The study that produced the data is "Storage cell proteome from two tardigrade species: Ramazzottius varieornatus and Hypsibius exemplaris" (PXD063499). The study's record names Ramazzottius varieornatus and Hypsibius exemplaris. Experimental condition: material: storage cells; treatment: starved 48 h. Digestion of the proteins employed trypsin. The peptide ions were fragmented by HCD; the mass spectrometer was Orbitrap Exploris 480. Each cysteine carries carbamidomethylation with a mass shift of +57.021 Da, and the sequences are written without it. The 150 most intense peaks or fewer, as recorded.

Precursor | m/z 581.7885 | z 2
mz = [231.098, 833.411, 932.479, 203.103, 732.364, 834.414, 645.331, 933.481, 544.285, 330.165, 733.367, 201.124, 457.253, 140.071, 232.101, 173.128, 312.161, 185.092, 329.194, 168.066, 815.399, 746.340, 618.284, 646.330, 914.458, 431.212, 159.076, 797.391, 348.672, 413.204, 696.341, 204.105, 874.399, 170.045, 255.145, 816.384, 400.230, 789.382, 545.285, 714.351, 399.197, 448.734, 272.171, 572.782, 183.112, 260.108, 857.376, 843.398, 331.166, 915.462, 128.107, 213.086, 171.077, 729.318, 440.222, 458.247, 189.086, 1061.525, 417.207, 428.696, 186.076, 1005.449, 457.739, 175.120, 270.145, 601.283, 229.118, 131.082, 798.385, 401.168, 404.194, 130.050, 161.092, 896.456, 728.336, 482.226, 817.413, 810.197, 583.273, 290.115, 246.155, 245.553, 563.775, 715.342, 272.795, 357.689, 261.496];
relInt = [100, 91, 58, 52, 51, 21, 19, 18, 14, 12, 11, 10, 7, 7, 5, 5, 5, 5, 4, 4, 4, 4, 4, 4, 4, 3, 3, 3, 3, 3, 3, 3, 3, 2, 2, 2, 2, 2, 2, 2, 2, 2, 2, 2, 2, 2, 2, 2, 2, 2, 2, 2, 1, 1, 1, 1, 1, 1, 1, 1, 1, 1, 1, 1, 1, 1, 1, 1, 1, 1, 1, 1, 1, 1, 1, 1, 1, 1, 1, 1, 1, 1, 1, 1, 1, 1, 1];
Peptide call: TEVTSTSGAGPR
How sure: very high
Calculated monoisotopic mass: 1161.5626 Da
Precursor mass error: -0.1 ppm
Matched intensity: 86%
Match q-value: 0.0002
Protein's organism: Ramazzottius varieornatus
Ion assignments:
161.092,int. TS-CO
171.077,int. TS-H2O
173.128,int. VT-CO
175.120,y1
183.112,int. VT-H2O
189.086,int. TS
201.124,int. VT
203.103,a2
204.105,a2+i
213.086,b2-H2O
229.118,int. EV
231.098,b2
232.101,b2+i
255.145,y2-NH3
272.171,y2
329.194,y3
330.165,b3
331.166,b3+i
400.230,y4
413.204,b4-H2O
417.207,y9²⁺
431.212,b4
440.222,y5-NH3
457.253,y5
457.739,y10-H2O²⁺
544.285,y6
545.285,y6+i
572.782,precursor-H2O²⁺
601.283,b6-H2O
645.331,y7
646.330,y7+i
714.351,y8-H2O
715.342,y8-NH3
732.364,y8
733.367,y8+i
815.399,y9-H2O
833.411,y9
834.414,y9+i
932.479,y10
933.481,y10+i
1061.525,y11